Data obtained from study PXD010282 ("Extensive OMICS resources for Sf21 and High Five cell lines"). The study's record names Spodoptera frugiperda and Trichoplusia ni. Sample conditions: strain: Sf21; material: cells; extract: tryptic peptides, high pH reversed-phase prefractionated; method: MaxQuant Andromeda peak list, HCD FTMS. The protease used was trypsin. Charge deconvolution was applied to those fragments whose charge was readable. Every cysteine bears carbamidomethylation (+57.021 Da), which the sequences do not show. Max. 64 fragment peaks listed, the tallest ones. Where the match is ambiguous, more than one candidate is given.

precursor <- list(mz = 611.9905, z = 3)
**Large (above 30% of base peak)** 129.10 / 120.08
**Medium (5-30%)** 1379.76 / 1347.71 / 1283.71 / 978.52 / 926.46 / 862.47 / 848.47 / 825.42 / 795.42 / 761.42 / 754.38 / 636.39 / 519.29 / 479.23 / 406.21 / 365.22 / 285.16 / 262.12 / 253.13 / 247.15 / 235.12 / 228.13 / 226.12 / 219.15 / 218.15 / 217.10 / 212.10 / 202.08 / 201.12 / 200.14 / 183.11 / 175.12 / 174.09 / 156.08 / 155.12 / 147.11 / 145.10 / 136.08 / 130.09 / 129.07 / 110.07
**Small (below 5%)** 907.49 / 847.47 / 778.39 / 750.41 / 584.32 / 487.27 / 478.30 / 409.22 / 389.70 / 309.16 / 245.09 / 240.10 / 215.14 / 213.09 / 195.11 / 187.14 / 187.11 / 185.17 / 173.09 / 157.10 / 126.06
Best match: FNKPPPNITAEM(ox)LFAK
How sure: 99%
Alternative assignments: none found
Mods: oxidation on M12
Elemental formula: C85H132N20O23S
Precursor mass error: +0.1 ppm
Neutral mass: 1832.950 Da
Residues the ladder does not order: F1-N2, K3-P4, P6-N7, E11-M12
Fragment ions:
mz,ion
120.08,immonium F
129.10,y1-H2O+
200.14,y2-H2O+
406.21,int(PPPN)
862.47,y8-CH4SO+
795.42,b7+
825.42,y7+
147.11,y1+
926.46,y8+
761.42,y7-CH4SO+
365.22,y3+
130.09,y1-NH3+
218.15,y2+
1347.71,y12+
183.11,y3++
262.12,b2+
754.38,y6+
201.12,y2-NH3+
479.23,int(M(ox)LFA)
1283.71,y12-CH4SO+
519.29,int(PPPNI)
478.30,y4+
389.70,b7-NH3++
778.39,b7-NH3+
309.16,int(PPN)
584.32,b5+
487.27,b4+
245.09,b2-NH3+